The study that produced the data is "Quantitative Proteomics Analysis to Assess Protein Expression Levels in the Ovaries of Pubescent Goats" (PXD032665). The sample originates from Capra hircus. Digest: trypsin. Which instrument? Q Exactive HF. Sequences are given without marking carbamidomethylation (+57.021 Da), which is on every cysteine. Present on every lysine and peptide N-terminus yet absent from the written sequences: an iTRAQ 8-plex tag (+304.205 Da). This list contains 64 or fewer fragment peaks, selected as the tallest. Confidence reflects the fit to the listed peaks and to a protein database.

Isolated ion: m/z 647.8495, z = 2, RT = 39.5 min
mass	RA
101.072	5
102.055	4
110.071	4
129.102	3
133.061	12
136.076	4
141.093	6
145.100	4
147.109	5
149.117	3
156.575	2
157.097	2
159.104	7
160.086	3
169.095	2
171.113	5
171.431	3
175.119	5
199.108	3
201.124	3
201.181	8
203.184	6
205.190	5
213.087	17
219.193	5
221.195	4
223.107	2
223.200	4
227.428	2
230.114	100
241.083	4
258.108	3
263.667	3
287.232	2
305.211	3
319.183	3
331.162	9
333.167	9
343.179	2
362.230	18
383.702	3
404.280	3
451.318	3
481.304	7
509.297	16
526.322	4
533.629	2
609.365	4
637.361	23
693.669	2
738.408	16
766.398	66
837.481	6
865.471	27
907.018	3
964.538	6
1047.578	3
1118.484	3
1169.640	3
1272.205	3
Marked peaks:
101.072 → imm Q
102.055 → imm E
133.061 → y1
171.113 → TP-CO internal
199.108 → TP internal
201.124 → VT internal
213.087 → y2-NH3
230.114 → y2
258.108 → QE internal
305.211 → whole tag
331.162 → y3
362.230 → b1
481.304 → a2
509.297 → b2
609.365 → a3
637.361 → b3
738.408 → a4
766.398 → b4
837.481 → a5
865.471 → b5
964.538 → b6
1047.578 → b7-H2O
ID: GFQEVVTPN
Match probability: 99%
Mods: only the fixed ones; Bonds covered: 8 of 8; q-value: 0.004; Observed mass: 1293.684 Da